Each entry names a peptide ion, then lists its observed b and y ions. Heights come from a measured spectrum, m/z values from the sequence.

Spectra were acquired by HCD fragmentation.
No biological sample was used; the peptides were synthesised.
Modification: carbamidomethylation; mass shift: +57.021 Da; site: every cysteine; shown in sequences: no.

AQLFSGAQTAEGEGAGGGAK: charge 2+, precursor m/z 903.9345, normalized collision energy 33
147.113 85 y1
200.103 999 b2
275.171 53 y3
313.187 443 b3
332.193 84 y4
389.214 211 y5
460.251 122 y6
460.255 122 b4
517.273 299 y7
646.315 54 y8
703.337 415 y9
832.380 249 y10
903.417 638 y11
1004.464 360 y12
1132.523 172 y13
1203.560 107 y14
1260.582 249 y15
1347.614 474 y16
1347.618 474 b14
1494.682 167 y17
1607.766 55 y18

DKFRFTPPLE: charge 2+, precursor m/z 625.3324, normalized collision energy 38
148.060 327 y1
244.129 64 b2
261.145 128 y2
347.687 15 b5 2+
358.197 489 y3
391.198 29 b3
398.211 66 b6 2+
446.737 778 b7 2+
455.250 999 y4
495.264 410 b8 2+
547.299 167 b4
551.806 31 b9 2+
694.367 105 b5
795.415 359 b6
859.467 55 y7
892.468 155 b7
989.520 14 b8
1006.536 136 y8
1102.604 57 b9

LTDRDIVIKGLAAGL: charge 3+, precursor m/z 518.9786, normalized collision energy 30
132.102 999 y1
189.123 889 y2
215.139 85 b2
260.160 79 y3
301.151 45 b5 2+
556.327 105 b10 2+
601.294 162 b5
612.869 48 b11 2+
629.398 79 y7
648.388 103 b12 2+
670.898 93 y13 2+
683.906 65 b13 2+
712.417 143 b14 2+
714.378 310 b6
721.422 165 y14 2+
742.482 99 y8
813.446 520 b7
926.531 868 b8
1054.625 65 b9
1111.647 69 b10

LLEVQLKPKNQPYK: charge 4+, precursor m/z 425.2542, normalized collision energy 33
147.113 407 y1
227.175 234 b2
310.176 125 y2
389.216 41 y6 2+
407.229 460 y3
415.243 49 y10 3+
437.743 380 y7 2+
448.266 155 y11 3+
491.280 115 y12 3+
501.790 399 y8 2+
528.975 119 y13 3+
535.287 51 y4
558.332 321 y9 2+
622.362 377 y10 2+
649.330 170 y5
671.896 890 y11 2+
736.417 515 y12 2+
777.425 97 y6
874.478 999 y7
1002.573 134 y8
1115.657 86 y9

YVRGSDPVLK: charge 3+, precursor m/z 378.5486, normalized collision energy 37
147.113 999 y1
210.124 17 b3 2+
228.663 205 y4 2+
238.634 5 b4 2+
260.197 903 y2
263.139 69 b2
282.150 13 b5 2+
339.664 27 b6 2+
359.265 190 y3
388.190 19 b7 2+
419.240 94 b3
436.253 11 y8 2+
456.318 272 y4
476.262 32 b4
485.788 23 y9 2+
563.294 102 b5
571.345 4 y5
678.321 564 b6
715.398 6 y7
775.373 40 b7
874.442 4 b8

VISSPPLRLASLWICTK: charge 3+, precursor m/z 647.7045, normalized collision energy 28
147.113 14 y1
213.160 160 b2
248.160 20 y2
300.192 20 b3
408.191 34 y3
484.277 16 b5
521.275 20 y4
707.354 27 y5
729.419 35 y12 2+
777.945 203 y13 2+
820.439 5 y6
821.461 97 y14 2+
847.477 27 b15 2+
864.977 999 y15 2+
907.471 19 y7
921.519 75 y16 2+
978.508 5 y8

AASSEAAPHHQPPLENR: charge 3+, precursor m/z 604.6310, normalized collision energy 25
143.081 276 b2
175.119 5 y1
230.114 109 b3
289.162 37 y2
314.674 8 y5 2+
317.146 17 b4
363.201 121 y6 2+
427.230 4 y7 2+
446.188 64 b5
480.220 3 b10 2+
495.759 43 y8 2+
517.225 40 b6
531.289 2 y4
544.249 85 b11 2+
564.289 46 y9 2+
588.262 39 b7
592.776 19 b12 2+
612.815 446 y10 2+
628.341 38 y5
648.334 250 y11 2+
683.852 634 y12 2+
697.844 5 b14 2+
725.394 219 y6
748.374 364 y13 2+
762.365 13 b15 2+
791.890 465 y14 2+
822.374 9 b9
835.406 999 y15 2+
853.453 27 y7
870.924 56 y16 2+
959.433 14 b10
990.512 19 y8
1087.492 30 b11
1224.623 6 y10

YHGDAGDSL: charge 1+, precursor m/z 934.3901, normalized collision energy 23
301.130 282 b2
358.151 281 b3
473.178 405 b4
544.215 454 b5
601.237 241 b6
634.268 748 y7
716.263 999 b7
771.327 411 y8
803.295 589 b8

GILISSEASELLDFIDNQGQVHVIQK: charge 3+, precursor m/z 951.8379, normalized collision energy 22
147.113 24 y1
171.113 154 b2
275.171 40 y2
284.197 999 b3
388.255 44 y3
397.281 374 b4
484.313 137 b5
571.345 59 b6
633.333 65 y11 2+
700.388 71 b7
763.410 32 y13 2+
771.425 75 b8
820.923 76 y14 2+
858.457 134 b9
877.465 136 y15 2+
987.499 41 b10
998.529 82 y17 2+
1042.045 203 y18 2+
1077.563 190 y19 2+
1100.583 79 b11
1142.084 90 y20 2+
1229.116 604 y22 2+
1285.658 197 y23 2+

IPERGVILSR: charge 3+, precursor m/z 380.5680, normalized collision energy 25
175.119 10 y1
188.121 2 y3 2+
211.144 3 b2
244.663 3 y4 2+
262.151 10 y2
277.158 1 b5 2+
326.692 8 b6 2+
375.235 29 y3
383.235 2 b7 2+
400.759 17 y7 2+
465.280 64 y8 2+
488.319 12 y4
496.288 4 b4
513.806 999 y9 2+
553.309 1 b5
587.388 1 y5
644.409 5 y6
652.378 11 b6
765.462 4 b7

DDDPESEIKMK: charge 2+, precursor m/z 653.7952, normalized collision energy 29
147.113 83 y1
231.061 274 b2
278.153 109 y2
346.088 196 b3
406.248 100 y3
432.728 7 y7 2+
443.141 20 b4
481.255 999 y8 2+
519.332 74 y4
538.768 229 y9 2+
572.183 25 b5
596.282 62 y10 2+
648.375 51 y5
659.216 12 b6
735.407 226 y6
788.258 39 b7
864.450 124 y7
901.342 33 b8
961.502 426 y8
1076.529 52 y9
1160.478 26 b10

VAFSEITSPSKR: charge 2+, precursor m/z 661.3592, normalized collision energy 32
171.113 329 b2
175.119 180 y1
303.214 13 y2
318.181 114 b3
338.193 17 y6 2+
390.246 19 y3
394.735 45 y7 2+
405.213 58 b4
459.256 59 y8 2+
487.299 295 y4
502.772 240 y9 2+
534.256 100 b5
574.331 387 y5
576.306 502 y10 2+
611.825 201 y11 2+
647.340 27 b6
675.378 999 y6
748.388 7 b7
788.462 559 y7
835.420 7 b8
917.505 317 y8
1004.537 524 y9
1151.605 236 y10
1222.643 47 y11

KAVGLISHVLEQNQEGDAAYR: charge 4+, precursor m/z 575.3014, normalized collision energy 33
175.119 222 y1
200.139 53 b2
240.632 12 y4 2+
298.145 9 y5 2+
299.208 56 b3
338.182 238 y2
356.229 41 b4
403.748 320 b8 2+
409.219 278 y3
453.282 430 b9 2+
455.207 9 y8 2+
463.933 18 b13 3+
469.313 156 b5
480.257 595 y4
506.619 18 b14 3+
509.824 351 b10 2+
574.345 499 b11 2+
582.397 56 b6
595.283 187 y5
638.375 313 b12 2+
652.305 999 y6
667.333 9 y18 3+
669.429 33 b7
695.396 132 b13 2+
759.425 60 b14 2+
781.348 401 y7
806.488 102 b8
905.557 79 b9
909.406 34 y8
1018.641 37 b10
1023.449 10 y9
1147.683 38 b11